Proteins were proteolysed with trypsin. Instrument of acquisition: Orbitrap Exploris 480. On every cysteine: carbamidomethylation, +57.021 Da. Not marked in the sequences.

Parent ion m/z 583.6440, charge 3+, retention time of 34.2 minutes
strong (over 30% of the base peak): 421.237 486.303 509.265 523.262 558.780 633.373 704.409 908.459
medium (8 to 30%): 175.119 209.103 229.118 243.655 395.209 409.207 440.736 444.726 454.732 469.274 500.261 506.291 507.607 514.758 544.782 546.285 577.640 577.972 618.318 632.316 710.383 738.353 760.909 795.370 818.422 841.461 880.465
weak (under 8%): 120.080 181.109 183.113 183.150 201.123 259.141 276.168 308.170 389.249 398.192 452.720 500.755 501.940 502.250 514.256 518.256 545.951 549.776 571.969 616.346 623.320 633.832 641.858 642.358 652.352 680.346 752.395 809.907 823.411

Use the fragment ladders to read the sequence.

With m/z 583.6440 and charge 3+, the precursor has a neutral mass of 1747.910 Da.

y-ion ladder, read starting at the C-terminus, from H2O plus a proton (19.018):
y1 175.119: +156.101 = R
y2 276.168: +101.049 = T
y3 389.249: +113.081 = L/I
y4 486.303: +97.054 = P
y5 633.373: +147.070 = F
y6 704.409: +71.036 = A
y7 841.461: +137.052 = H
What remains between the final y ion and the whole peptide (MH+)? 907.46 = a stretch that the mass alone does not identify

b ladder (N-terminus first), start = proton (1.007):
b2 229.118: +228.111 = a gap, perhaps D + L/I, or E + V, or M + P
b? 623.320: +394.202 = a stretch that the mass alone does not identify
b? 738.353: +115.033 = D
b? 795.370: +57.017 = G
b? 908.459: +113.089 = L/I

Putting the steps together: <228.111><394.202>DGLHAFPLTR. This is not a full sequence. Each L may be isoleucine.

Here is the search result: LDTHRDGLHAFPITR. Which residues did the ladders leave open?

- LD: calculated 228.111, observed 228.111
- THR: calculated 394.208, observed 394.202
Whole peptide: calculated 1747.912 Da, measured 1747.910.

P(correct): 0.99
Fragment assignments: 120.080 (imm. F), 175.119 (y1+), 181.109 (internal HA-CO), 201.123 (a2+), 209.103 (internal HA), 229.118 (b2+), 243.655 (y4++), 259.141 (y2-NH3+), 276.168 (y2+), 308.170 (internal GLH), 389.249 (y3+), 398.192 (b7++), 421.237 (y7++), 454.732 (b8++), 469.274 (y4-NH3+), 486.303 (y4+), 506.291 (y9++), 507.607 (y13+++), 514.256 (b9-H2O++), 523.262 (b9++), 545.951 (y14+++), 549.776 (b10-H2O++), 558.780 (b10++), 577.640 (p-H2O+++), 577.972 (p-NH3+++), 616.346 (y5-NH3+), 623.320 (b5+), 632.316 (b11++), 633.373 (y5+), 641.858 (y11++), 642.358 (y11++ isotope), 704.409 (y6+), 710.383 (y12++), 738.353 (b6+), 752.395 (y13-NH3++), 760.909 (y13++), 795.370 (b7+), 809.907 (y14-NH3++), 818.422 (y14++), 841.461 (y7+), 880.465 (a8+), 908.459 (b8+)